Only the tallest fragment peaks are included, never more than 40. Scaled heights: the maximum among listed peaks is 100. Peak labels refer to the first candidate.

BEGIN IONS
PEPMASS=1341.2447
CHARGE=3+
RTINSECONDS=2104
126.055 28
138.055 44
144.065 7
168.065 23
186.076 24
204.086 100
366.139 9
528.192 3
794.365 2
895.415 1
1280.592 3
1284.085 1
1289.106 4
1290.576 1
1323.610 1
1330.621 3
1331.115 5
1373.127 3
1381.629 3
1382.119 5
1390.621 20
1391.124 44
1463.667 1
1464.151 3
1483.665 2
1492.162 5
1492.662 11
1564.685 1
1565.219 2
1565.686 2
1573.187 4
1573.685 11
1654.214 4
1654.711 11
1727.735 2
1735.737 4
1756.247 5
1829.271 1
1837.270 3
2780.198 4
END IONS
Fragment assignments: -
Proposed peptide: no confident match

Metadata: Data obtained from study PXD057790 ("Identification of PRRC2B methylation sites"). This sample is of Homo sapiens origin. Conditions of this sample: strain: HEK 293T; extract: chymotrypsin digest. The proteins had been digested by chymotrypsin. Data were collected with HCD fragmentation on Q Exactive.